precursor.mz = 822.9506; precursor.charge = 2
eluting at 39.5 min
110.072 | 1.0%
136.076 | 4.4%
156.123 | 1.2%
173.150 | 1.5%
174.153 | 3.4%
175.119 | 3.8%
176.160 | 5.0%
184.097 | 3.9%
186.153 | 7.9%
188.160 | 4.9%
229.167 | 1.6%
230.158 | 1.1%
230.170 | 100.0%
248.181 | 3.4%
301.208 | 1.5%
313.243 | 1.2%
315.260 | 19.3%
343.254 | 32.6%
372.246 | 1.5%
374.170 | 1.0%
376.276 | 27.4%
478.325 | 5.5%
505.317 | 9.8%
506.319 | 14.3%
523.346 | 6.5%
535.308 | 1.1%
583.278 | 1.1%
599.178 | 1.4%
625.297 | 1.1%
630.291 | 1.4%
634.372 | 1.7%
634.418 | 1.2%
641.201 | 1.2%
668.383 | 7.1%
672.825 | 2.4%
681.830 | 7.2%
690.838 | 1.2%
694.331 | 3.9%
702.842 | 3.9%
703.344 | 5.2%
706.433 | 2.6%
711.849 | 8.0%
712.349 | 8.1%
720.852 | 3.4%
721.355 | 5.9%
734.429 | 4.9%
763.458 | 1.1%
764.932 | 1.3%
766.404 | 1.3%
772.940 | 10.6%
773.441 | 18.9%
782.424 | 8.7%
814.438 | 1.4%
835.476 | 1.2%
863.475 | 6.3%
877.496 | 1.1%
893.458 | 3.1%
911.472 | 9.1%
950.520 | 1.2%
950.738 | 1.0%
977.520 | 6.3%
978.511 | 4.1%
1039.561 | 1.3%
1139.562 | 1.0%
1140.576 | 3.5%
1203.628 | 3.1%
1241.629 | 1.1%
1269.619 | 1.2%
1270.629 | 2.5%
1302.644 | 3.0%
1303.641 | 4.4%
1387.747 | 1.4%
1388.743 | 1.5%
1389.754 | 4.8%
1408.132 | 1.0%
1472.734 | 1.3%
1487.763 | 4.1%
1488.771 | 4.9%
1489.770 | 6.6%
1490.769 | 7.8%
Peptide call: (tmt)-LYK(succ)ENYEK(tmt) - strong, 90%
Modified residues: a TMT 6/10/11-plex tag on the N-terminus, succinylation on K3 and a TMT 6/10/11-plex tag on K8 | Bond coverage: 7 of 7 | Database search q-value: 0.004 | From protein: Nebulin (Neb, A0A571BF58) | Taxon: Mus musculus | Order not fixed by the main ion series: none
Annotated peaks: 136.08 (immonium Y) | 230.17 (cleaved tag) | 315.26 (a1+) | 343.25 (b1+) | 376.28 (y1+) | 478.33 (a2+) | 505.32 (y2+) | 506.32 (b2+) | 668.38 (y3+) | 706.43 (a3+) | 734.43 (b3+) | 782.42 (y4+) | 814.44 (parent-NH3++) | 835.48 (a4+) | 863.48 (b4+) | 893.46 (y5-H2O+) | 911.47 (y5+) | 977.52 (b5+) | 1140.58 (b6+) | 1241.63 (a7+) | 1269.62 (b7+) | 1302.64 (y7+) | 1303.64 (y7+ 13C)

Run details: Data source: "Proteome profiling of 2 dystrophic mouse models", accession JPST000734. Sample: Mus musculus. The digestion used trypsin. The instrument in this experiment was Q Exactive; ions were fragmented by HCD.